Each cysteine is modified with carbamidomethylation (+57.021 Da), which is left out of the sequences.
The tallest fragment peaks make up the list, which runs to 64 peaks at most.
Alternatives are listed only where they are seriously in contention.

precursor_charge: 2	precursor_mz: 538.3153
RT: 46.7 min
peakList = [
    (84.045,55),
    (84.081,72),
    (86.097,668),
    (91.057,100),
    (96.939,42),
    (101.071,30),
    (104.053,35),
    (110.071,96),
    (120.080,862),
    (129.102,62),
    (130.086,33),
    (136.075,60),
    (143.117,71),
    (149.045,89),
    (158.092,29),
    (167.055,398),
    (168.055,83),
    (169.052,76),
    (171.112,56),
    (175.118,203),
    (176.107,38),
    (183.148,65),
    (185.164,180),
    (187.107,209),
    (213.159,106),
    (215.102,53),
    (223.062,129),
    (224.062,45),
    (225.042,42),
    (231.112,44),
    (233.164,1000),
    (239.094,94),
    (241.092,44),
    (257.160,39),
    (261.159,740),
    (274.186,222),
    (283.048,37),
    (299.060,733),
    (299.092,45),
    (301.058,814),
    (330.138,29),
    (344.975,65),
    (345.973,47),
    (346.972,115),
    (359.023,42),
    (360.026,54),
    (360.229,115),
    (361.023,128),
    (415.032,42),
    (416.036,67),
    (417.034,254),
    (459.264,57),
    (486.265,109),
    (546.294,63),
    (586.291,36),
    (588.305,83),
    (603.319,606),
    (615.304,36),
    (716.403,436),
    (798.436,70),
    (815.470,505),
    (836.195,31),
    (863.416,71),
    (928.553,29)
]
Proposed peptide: FIVLGSGQVR, very high
Mods: none
Elemental formula: C49H82N14O13
Share of listed intensity explained: 57%
Bond coverage: 8 of 9
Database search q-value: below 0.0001
Protein: Gamma-glutamyl phosphate reductase (proA, A0A0K2GFW8)
Protein positions: 427-436
Observed mass: 1074.616 Da
Order not shown by the fragments: G7-Q8
Peaks accounted for:
84.045,immonium Q-NH3
86.097,immonium L/I
101.071,immonium Q
120.080,immonium F
143.117,LG-CO internal
158.092,y1-NH3
171.112,LG internal
175.118,y1
185.164,IV-CO internal
213.159,IV internal
233.164,a2
257.160,y2-NH3
261.159,b2
274.186,y2
330.138,GSGQ internal
360.229,b3
459.264,y4
546.294,y5
586.291,y6-NH3
603.319,y6
716.403,y7
798.436,y8-NH3
815.470,y8
928.553,y9

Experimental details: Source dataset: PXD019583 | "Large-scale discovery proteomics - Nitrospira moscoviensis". Species of origin: Nitrospira moscoviensis. Digestion was done with trypsin. MS/MS acquired on Q Exactive.